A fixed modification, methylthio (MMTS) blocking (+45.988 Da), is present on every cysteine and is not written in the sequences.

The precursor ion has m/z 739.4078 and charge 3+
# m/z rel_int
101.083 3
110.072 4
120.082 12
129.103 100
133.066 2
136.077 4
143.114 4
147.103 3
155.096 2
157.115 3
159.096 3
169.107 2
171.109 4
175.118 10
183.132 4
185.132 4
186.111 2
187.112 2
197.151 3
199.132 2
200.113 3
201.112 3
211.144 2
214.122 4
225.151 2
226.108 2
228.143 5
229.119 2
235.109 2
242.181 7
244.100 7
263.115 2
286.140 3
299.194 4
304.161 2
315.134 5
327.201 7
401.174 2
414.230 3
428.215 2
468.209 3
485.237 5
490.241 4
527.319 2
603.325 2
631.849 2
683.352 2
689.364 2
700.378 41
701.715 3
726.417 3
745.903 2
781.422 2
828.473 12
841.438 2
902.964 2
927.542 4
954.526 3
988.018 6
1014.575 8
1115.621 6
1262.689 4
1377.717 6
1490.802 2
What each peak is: 175.118 y1 +R, 304.161 y2 +E, 490.241 y3 +W, 603.325 y4 +I, 700.378 y5 +P, 828.473 y6 +K, 927.542 y7 +V, 1014.575 y8 +S, 1115.621 y9 +T, 1262.689 y10 +F, 631.849 y10(2+), 1377.717 y11 +D, 689.364 y11(2+), 1490.802 y12 +I, 745.903 y12(2+), 781.422 y13(2+) +A, 902.964 y15(2+) +DQ, 988.018 y17(2+) +GL, 701.715 y18(3+) +K, 527.319 b5, 726.417 b7 +QA, 954.526 b9 +ID, 683.352 y5-NH3, 286.140 internal-GLD, 428.215 internal-LDQA, 120.082 imm. F
Suggested sequence: IKGLDQAIDFTSVKPIWER
Certainty: 0.99
Chemical formula: C102H162N26O29 | Calculated mass: 2215.2001 Da | Bond coverage: 17 of 18 | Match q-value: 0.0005 | Precursor neutral mass: 2215.202 Da | Order not fixed by the main ion series: G3-L4

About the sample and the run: Derived from Solanum tuberosum. The study compares tuber proteomes of potato cultivars and diploid Solanum hybrid clones that are highly resistant or susceptible to the soft-rot bacterium Dickeya solani. Tubers were wounded and inoculated with bacteria, mock-inoculated with water, or left intact, and sampled 8 hours later for label-free proteomics. Experimental condition: material: tuber tissue. The sample was digested using trypsin. Acquisition instrument: Q Exactive.